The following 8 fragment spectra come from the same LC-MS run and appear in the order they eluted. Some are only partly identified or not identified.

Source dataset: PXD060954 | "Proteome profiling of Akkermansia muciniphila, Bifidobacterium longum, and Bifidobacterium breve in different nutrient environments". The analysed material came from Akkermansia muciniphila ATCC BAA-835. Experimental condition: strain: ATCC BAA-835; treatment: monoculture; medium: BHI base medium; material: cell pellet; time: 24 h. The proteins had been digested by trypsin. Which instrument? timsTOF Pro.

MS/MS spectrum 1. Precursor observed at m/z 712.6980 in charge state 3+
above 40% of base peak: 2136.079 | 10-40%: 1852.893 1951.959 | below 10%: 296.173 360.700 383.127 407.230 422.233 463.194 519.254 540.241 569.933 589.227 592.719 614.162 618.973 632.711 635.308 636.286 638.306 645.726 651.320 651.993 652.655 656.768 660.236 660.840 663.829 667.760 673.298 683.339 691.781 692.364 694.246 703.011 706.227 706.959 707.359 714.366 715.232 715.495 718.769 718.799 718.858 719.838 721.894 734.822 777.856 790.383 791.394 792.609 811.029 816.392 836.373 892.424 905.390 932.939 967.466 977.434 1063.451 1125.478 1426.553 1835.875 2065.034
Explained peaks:
296.173  y4²⁺
967.466  y16-H2O²⁺
1835.875  y15-NH3
1852.893  y15
1951.959  y16
2065.034  y17
2136.079  p
Proposed peptide: ALVASNNFLKDEDQPYRR (confidence 60%)

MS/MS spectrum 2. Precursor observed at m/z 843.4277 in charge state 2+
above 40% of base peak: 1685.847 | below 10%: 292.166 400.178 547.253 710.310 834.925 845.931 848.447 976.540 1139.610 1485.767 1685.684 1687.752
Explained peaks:
400.178  b4
547.253  b5
710.310  b6
848.447  y8
976.540  y9
1139.610  y10
1485.767  y13
1685.847  p
Proposed peptide: AEQAFYKPGEAVTFK (confidence 90%)

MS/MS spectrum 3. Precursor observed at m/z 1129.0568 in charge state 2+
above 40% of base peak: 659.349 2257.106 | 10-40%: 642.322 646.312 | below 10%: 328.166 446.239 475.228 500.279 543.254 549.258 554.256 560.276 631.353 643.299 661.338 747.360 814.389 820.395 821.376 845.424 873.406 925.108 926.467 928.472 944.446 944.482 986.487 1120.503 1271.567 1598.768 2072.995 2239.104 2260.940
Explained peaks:
446.239  b4
475.228  int. NFNV
543.254  b5-NH3
549.258  y6
560.276  b5
631.353  a6
642.322  b6-NH3
646.312  y7
659.349  b6
747.360  y8
926.467  b9-H2O
944.482  b9
986.487  y11
1598.768  y17
2072.995  y21
2257.106  p
Proposed peptide: ALNFNVPSTPETPAATPGNSSGK (confidence 90%)

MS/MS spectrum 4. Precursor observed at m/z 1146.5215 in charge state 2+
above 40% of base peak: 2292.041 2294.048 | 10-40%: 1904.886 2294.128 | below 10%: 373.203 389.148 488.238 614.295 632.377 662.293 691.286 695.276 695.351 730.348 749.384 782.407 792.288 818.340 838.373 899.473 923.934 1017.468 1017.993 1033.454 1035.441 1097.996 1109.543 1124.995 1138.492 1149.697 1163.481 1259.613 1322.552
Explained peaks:
373.203  y3
389.148  b3
488.238  y4
730.348  y6
818.340  b7
923.934  y16²⁺
1033.454  b9
1259.613  y11
Proposed peptide: VC[Carbamidomethyl]EGPFQSQEGTIEEIDPEK (confidence 90%)

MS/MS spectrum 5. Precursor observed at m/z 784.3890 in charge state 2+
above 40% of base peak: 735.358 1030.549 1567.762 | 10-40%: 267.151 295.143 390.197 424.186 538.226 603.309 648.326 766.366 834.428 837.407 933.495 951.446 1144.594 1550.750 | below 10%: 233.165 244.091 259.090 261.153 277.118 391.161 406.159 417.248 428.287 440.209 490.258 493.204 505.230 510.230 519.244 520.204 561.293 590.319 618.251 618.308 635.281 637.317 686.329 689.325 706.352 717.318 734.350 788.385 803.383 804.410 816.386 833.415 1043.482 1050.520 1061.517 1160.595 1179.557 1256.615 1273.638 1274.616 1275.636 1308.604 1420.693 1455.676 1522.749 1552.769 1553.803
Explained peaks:
244.091  int. EN
267.151  a2
277.118  int. FE
295.143  b2
391.161  int. FEN
424.186  b3
440.209  int. ENPV
490.258  y4
510.230  a4
538.226  b4
561.293  y5
618.251  b5-NH3
635.281  b5
637.317  y12²⁺
648.326  y6
706.352  a6
717.318  b6-NH3
734.350  b6
735.358  y7
816.386  b7-NH3
833.415  b7
834.428  y8
933.495  y9
1030.549  y10
1144.594  y11
1256.615  y12-NH3
1273.638  y12
1420.693  y13
1567.762  p
Proposed peptide: FFENPVVSSAVESR (confidence 99%)
Looks chimeric with: LFEEVNAYGEELR (2+), giving b4 519.244, y5 603.309, b5 618.308, y6 766.366, y7 837.407, y8 951.446, y9 1050.520, y10 1179.557, y11 1308.604, y12 1455.676

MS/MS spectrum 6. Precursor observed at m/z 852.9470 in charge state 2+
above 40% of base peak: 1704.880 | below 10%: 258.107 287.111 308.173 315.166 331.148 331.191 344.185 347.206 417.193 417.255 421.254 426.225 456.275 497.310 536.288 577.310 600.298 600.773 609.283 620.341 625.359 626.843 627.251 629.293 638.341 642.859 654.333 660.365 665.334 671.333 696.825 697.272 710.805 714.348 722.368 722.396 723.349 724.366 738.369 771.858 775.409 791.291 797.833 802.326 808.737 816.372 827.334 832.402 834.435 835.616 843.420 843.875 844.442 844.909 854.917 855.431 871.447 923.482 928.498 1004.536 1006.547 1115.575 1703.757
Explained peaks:
308.173  b3
421.254  b4
536.288  b5
722.368  b13-H2O²⁺
775.409  y14-H2O²⁺
834.435  b8
844.442  p-NH3²⁺
871.447  y7
1704.880  p
Proposed peptide: HGLIDQGLPALWC[Carbamidomethyl]PK (confidence 90%)

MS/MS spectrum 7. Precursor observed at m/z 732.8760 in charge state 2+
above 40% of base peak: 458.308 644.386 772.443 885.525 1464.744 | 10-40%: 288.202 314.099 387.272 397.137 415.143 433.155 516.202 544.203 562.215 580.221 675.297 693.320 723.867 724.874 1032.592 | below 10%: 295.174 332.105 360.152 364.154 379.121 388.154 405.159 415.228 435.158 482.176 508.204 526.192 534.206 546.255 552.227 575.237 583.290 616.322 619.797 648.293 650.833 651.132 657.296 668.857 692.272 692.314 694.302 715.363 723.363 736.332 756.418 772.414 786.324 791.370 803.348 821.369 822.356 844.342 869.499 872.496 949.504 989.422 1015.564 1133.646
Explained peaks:
288.202  y2
314.099  b3-H2O
332.105  b3
387.272  y3
405.159  a4
415.143  b4-H2O
433.155  b4
458.308  y4
552.227  a5
562.215  b5-H2O
580.221  b5
616.322  y10-NH3²⁺
644.386  y5
675.297  b6-H2O
693.320  b6
723.867  p-H2O²⁺
772.443  y6
803.348  b7-H2O
821.369  b7
885.525  y7
989.422  b8-H2O
1015.564  y8-NH3
1032.592  y8
1133.646  y9
1464.744  p
Proposed peptide: ESDTFLQWAVIR (confidence 99%)

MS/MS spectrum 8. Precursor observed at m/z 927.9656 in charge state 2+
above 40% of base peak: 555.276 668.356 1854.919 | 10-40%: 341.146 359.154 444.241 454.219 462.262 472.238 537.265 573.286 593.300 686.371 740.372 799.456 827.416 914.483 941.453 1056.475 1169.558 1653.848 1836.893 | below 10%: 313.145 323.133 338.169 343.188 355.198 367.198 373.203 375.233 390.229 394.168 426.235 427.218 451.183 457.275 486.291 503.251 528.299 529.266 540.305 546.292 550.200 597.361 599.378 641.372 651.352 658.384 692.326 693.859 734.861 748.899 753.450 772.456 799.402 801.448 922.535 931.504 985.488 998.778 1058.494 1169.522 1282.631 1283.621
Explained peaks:
341.146  b4-H2O
359.154  b4
375.233  y3
444.241  a5
462.262  y4
472.238  b5
555.276  b6-H2O
573.286  b6
593.300  y5
668.356  b7-H2O
686.371  b7
740.372  y6
748.899  y13²⁺
799.456  b8
827.416  y7
914.483  b9
941.453  y8
1056.475  y9
1169.558  y10
1282.631  y11
1854.919  p
Proposed peptide: EASAITILDNSFMSISR (confidence 99%)